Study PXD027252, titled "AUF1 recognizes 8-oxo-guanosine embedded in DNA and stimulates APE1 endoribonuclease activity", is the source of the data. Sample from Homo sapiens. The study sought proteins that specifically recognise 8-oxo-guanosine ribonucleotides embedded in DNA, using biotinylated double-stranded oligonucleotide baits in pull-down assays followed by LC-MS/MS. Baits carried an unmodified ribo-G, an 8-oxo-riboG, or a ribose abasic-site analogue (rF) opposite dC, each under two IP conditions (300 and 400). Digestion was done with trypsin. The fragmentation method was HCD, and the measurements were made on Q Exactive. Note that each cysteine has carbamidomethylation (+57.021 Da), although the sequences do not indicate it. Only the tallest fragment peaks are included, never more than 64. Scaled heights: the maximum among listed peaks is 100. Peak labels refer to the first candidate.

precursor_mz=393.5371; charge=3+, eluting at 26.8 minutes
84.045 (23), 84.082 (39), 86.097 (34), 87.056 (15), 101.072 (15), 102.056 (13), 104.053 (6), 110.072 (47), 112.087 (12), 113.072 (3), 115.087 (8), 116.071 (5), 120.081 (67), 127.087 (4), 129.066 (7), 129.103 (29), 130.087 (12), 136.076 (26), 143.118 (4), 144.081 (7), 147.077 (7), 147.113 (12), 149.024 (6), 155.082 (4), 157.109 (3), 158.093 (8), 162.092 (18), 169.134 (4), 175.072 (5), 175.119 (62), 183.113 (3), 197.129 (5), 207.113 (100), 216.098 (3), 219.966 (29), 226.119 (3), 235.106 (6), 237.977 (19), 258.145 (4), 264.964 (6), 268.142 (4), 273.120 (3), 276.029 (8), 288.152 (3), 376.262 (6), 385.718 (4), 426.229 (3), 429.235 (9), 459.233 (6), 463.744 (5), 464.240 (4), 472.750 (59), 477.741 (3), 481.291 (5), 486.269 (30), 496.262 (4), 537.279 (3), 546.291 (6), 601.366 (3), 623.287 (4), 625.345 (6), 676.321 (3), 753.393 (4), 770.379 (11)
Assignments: a(2) 207.11; immonium F 120.08; y(1) 175.12; y(8)++ 472.75; y(4) 486.27; immonium Q-NH3 84.05; immonium Q 101.07; immonium R-NH3 112.09; y(7)++ 429.24; y(1)-NH3 158.09; int(SS-CO) 147.08; int(SSQR) 459.23; y(5)-NH3 625.35; b(2) 235.11; int(SS) 175.07; int(QRPV) 481.29; y(8)-H2O++ 463.74; int(PV) 197.13; int(PV-CO) 169.13; y(8)-NH3++ 464.24; y(6)++ 385.72; y(1)-H2O 157.11; y(2)-NH3 273.12; int(SQ) 216.10; y(9)-H2O++ 537.28
Proposed peptides:
* SFSSQRPVDR (confidence 99%)
PTMs: none
Elemental formula: C49H79N17O17
Error: +4.6 ppm
Bonds covered: 5 of 9
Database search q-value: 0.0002